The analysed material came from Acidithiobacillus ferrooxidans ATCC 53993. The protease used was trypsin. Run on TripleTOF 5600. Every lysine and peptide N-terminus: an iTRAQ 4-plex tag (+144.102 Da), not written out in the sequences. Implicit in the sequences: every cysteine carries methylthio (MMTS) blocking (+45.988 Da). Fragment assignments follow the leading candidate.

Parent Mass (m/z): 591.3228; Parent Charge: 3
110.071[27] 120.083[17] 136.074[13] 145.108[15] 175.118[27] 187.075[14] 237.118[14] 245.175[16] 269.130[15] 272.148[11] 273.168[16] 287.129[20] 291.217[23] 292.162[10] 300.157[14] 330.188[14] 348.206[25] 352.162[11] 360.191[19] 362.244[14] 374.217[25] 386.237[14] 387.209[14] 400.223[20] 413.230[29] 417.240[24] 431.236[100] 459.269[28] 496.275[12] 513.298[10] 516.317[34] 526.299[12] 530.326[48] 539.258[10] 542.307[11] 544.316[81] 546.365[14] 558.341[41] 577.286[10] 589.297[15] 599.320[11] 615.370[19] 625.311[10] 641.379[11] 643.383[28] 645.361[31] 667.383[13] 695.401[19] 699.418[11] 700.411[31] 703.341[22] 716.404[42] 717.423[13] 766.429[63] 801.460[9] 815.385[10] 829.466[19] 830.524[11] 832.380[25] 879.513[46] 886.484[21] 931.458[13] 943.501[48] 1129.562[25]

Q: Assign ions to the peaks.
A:
* 175.12 = y(1)
* 417.24 = y(3)
* 530.33 = y(4)
* 645.36 = y(5)
* 716.40 = y(6)
* 273.17 = b(2)
* 374.22 = b(3)
* 431.24 = b(4)
* 544.32 = b(5)
* 643.38 = b(6)
* 700.41 = b(7)
* 829.47 = b(8)
* 886.48 = b(9)
* 943.50 = b(10)
* 287.13 = y(2)-NH3
* 400.22 = y(3)-NH3
* 513.30 = y(4)-NH3
* 413.23 = b(4)-H2O
* 245.18 = a(2)
* 801.46 = a(8)
* 300.16 = int. LAD
* 145.11 = intact tag

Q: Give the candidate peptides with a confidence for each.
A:
* GATGLVGEGGLADLLER (confident)

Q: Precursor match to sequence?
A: The calculated m/z equals 591.3272; accordingly, the error equals -7.4 ppm.